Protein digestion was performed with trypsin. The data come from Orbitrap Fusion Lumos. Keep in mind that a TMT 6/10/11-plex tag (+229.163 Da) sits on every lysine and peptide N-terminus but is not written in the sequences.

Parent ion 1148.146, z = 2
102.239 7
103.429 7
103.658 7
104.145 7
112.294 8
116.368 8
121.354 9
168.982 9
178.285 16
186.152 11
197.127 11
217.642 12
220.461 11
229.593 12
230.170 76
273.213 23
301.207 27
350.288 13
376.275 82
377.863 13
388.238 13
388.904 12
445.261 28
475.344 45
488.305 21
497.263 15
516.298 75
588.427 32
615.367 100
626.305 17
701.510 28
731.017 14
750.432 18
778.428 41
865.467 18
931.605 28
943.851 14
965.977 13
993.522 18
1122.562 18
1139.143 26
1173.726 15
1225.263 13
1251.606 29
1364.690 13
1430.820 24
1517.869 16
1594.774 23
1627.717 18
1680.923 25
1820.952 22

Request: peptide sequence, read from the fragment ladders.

The 2+ precursor ion, m/z 1148.146, has neutral mass 2294.277 Da.

y series, C-terminal end first, starting from the mass of water plus a proton (19.018):
y1 376.275: +357.257 = K(+229.16)
y2 475.344: +99.069 = V
y3 588.427: +113.083 = L/I
y4 701.510: +113.083 = L/I
y6 931.605: +230.095 = a gap that could be E + T, or M + V
y8 1173.726: +242.121 = a gap that could be E + L/I, or N + Q
y(n) 1430.820: +257.094 = a gap that could be E + Q
y(n) 1517.869: +87.049 = S
y(n) 1680.923: +163.054 = Y
How far from the last y ion to MH+? 614.36 = residues left unassigned

The b-ion series, read from the N-terminus, with a start of 1.007 (one proton):
b1 301.207: +300.200 = A with the terminal +229.16
b2 388.238: +87.031 = S
b3 445.261: +57.023 = G
b4 516.298: +71.037 = A
b5 615.367: +99.069 = V
b6 778.428: +163.061 = Y
b7 865.467: +87.039 = S
b(n) 993.522: +128.055 = a gap that could be Q, or A + G
b(n) 1122.562: +129.040 = E
b(n) 1251.606: +129.044 = E
b(n) 1364.690: +113.084 = L/I
b(n) 1594.774: +230.084 = a gap that could be E + T
b(n) 1820.952: +226.178 = a mass that would fit L/I + L/I
Gap from the last b ion to MH+ - H2O: 456.32 = a gap that could be K(+229.16) + V

Reading, N- to C-terminus: ASGAVYS[128.055]EEL[230.084]LLVK (unresolved stretches are given as masses). Any L could be I.

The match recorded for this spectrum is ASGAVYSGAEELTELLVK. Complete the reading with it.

128.055 = GA (calculated 128.059)
230.084 = TE (calculated 230.090)
Calculated mass 2294.278 Da; observed 2294.277 Da.

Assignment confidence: 0.99
Fragment assignments: 230.17 -> tag ion | 273.21 -> a1 | 301.21 -> b1 | 376.28 -> y1 | 388.24 -> b2 | 445.26 -> b3 | 475.34 -> y2 | 488.31 -> a4 | 516.30 -> b4 | 588.43 -> y3 | 615.37 -> b5 | 701.51 -> y4 | 750.43 -> y12-H2O^2 | 778.43 -> b6 | 865.47 -> b7 | 931.61 -> y6 | 993.52 -> b9 | 1122.56 -> b10 | 1139.14 -> precursor-H2O^2 | 1173.73 -> y8 | 1251.61 -> b11 | 1364.69 -> b12 | 1430.82 -> y11 | 1517.87 -> y12 | 1594.77 -> b14 | 1680.92 -> y13 | 1820.95 -> b16